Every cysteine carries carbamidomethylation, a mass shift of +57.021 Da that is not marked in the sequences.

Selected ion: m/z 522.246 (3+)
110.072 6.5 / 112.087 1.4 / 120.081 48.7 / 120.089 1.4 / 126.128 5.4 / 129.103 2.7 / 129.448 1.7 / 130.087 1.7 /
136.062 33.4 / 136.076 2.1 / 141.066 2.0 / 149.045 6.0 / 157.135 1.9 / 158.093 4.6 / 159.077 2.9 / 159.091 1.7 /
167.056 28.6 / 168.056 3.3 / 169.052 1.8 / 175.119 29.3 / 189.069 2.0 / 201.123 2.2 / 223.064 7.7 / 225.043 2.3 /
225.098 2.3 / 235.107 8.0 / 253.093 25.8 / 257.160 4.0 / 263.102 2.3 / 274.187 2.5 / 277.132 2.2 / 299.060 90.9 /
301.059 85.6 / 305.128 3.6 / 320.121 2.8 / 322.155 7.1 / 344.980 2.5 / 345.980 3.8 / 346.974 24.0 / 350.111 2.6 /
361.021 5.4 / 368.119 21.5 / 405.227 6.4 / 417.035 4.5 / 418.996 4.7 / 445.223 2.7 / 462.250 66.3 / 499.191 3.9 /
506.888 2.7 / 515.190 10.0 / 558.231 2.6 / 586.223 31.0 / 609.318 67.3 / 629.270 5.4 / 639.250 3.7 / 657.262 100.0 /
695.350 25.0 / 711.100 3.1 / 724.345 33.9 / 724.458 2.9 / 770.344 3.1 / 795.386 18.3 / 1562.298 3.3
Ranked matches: {"DHDFAAIADFGMVR": "very high"}
Modified residues: none
Molecular formula: C69H101N19O21S
Bond coverage: 12 of 13
Observed mass: 1563.716 Da
Residues whose order the peaks leave open: D1-H2
Interpreted peaks:
110.072: H immonium
112.087: R-NH3 immonium
120.081: F immonium
158.093: y1-NH3
175.119: y1
189.069: internal GM
225.098: a2
235.107: internal DF-CO
253.093: b2
257.160: y2-NH3
263.102: internal DF
274.187: y2
320.121: internal DFG
350.111: b3-H2O
368.119: b3
405.227: y3
445.223: y4-NH3
462.250: y4
515.190: b4
558.231: a5
586.223: b5
609.318: y5
629.270: a6
639.250: b6-H2O
657.262: b6
724.345: y6
770.344: b7
795.386: y7

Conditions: Proteins were digested with trypsin.